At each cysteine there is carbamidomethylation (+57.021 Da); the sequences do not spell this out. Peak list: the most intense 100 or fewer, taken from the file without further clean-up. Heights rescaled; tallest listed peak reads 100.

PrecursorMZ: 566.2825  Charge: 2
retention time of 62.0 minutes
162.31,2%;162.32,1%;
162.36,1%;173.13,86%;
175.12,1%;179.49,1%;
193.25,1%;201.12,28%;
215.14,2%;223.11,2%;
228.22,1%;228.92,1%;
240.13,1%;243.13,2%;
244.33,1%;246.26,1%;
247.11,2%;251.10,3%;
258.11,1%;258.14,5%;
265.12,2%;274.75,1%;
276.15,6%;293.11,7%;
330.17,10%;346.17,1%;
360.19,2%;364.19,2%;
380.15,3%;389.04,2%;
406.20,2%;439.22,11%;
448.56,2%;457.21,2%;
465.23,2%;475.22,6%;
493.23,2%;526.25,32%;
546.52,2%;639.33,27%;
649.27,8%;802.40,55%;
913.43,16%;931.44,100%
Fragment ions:
276.15 → y2 +EK
439.22 → y3 +Y
526.25 → y4 +S
639.33 → y5 +L
802.40 → y6 +Y
931.44 → y7 +E
201.12 → b2 +SL
330.17 → b3 +E
493.23 → b4 +Y
258.14 → y2-H2O
913.43 → y7-H2O
475.22 → b4-H2O
173.13 → a2
465.23 → a4
215.14 → int LE-CO
223.11 → int SY-CO
243.13 → int LE
251.10 → int SY
265.12 → int EY-CO
293.11 → int EY
364.19 → int YLS
380.15 → int SYE
406.20 → int LEY
Interpretation: SLEYLSYEK [firm]
Formula: C52H78N10O18
Calculated monoisotopic mass: 1130.5496 Da
Intensity explained: 92%
Bonds covered: 6 of 8
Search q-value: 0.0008
Measured neutral mass: 1130.550 Da

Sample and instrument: Sample from Carassius carassius. Sample details: material: brain; extract: phosphopeptides (TiO2 enrichment). Cleavage enzyme: trypsin. Acquisition was done on Q Exactive.